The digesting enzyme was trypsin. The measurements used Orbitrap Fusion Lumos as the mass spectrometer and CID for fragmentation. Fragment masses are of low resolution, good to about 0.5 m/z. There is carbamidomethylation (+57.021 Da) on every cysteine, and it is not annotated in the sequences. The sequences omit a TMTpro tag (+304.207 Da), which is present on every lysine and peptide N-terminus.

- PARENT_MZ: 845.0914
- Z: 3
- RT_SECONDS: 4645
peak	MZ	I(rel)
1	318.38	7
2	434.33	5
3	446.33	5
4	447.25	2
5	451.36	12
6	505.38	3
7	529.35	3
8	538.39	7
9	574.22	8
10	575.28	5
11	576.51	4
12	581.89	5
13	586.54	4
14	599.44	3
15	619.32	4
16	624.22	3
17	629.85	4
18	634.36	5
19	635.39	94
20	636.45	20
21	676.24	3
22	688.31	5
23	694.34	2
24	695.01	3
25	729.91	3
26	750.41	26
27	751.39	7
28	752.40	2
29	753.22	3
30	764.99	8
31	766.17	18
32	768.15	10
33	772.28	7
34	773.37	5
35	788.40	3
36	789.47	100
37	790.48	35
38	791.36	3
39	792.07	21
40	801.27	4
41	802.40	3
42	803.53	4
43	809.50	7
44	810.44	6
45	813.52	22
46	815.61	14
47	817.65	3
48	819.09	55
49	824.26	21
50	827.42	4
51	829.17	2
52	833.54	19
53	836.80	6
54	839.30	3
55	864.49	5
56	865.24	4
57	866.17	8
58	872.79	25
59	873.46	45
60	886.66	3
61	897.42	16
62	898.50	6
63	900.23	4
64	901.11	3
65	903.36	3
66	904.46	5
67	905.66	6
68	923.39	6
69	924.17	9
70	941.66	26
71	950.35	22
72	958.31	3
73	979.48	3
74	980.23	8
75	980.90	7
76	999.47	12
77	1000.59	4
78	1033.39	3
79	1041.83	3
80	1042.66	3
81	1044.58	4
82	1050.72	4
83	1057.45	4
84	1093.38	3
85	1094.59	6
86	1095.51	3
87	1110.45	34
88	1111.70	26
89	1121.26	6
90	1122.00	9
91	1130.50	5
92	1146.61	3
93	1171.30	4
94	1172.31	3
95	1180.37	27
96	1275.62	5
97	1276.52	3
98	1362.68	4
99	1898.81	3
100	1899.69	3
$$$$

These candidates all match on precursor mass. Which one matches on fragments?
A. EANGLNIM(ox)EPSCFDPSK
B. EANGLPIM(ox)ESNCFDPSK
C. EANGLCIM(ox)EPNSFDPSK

B
Matched b and y ions stand at 19 for A, 28 for B and 15 for C.

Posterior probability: 99%
Labelled peaks: 451.36 y1; 505.38 b2; 538.39 y2; 619.32 b3; 635.39 y3; 636.45 y3 isotope; 676.24 b4; 694.34 y9^2; 750.41 y4; 751.39 y4 isotope; 768.15 y10^2; 789.47 b5; 790.48 b5 isotope; 815.61 y11-18^2; 819.09 b12^2; 824.26 y11^2; 872.79 y12^2; 886.66 b6; 897.42 y5; 898.50 y5 isotope; 950.35 b14^2; 999.47 b7; 1000.59 b7 isotope; 1050.72 y16^2; 1057.45 y6; 1146.61 b8; 1275.62 b9; 1276.52 b9 isotope; 1362.68 b10; 1898.81 b14; 1899.69 b14 isotope